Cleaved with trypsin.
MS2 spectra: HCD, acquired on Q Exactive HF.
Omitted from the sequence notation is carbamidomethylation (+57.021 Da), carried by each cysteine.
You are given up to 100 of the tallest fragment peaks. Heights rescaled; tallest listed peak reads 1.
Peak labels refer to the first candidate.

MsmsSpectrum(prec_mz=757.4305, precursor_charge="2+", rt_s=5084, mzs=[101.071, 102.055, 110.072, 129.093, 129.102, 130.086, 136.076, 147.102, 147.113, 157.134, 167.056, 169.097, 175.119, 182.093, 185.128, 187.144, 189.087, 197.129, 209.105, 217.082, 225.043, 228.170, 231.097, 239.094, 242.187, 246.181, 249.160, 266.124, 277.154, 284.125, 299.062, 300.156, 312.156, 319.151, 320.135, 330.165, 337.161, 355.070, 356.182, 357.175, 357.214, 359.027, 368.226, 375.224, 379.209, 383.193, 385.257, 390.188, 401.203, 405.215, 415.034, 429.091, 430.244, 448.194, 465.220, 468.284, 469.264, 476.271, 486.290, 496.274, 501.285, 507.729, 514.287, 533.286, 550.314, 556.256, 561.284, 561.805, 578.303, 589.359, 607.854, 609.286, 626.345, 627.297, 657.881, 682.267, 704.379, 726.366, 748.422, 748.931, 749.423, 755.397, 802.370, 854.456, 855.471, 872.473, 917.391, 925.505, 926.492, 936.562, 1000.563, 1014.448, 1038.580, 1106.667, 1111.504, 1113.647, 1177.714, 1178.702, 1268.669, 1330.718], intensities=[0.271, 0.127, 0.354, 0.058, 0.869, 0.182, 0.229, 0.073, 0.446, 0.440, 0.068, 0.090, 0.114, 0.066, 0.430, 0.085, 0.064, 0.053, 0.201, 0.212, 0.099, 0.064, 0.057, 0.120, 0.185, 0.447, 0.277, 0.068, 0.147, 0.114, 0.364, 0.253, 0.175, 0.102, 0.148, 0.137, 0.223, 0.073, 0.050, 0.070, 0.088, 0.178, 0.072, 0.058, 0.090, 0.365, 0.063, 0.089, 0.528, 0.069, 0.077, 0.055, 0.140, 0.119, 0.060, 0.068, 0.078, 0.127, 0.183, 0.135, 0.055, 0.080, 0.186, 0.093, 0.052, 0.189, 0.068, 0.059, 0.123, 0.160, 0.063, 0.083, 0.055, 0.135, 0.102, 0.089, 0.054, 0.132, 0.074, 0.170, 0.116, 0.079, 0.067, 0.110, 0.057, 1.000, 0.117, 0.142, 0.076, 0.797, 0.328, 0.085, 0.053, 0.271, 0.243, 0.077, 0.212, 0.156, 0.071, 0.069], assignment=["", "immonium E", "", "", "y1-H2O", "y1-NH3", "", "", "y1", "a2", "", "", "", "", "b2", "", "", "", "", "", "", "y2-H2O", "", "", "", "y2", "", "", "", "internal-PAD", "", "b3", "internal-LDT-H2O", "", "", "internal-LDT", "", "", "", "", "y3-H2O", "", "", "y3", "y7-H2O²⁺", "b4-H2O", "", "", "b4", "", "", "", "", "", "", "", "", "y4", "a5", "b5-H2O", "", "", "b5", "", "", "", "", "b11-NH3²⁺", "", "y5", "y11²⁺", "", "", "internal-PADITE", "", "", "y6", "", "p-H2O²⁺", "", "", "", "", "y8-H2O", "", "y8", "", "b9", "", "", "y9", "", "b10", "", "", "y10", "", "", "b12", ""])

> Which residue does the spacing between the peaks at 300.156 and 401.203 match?
Measured gap 101.047 versus residue mass 101.048: a match to threonine (T).

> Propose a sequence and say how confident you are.
ALDTLKPADITEVK
Assignment confidence: 99%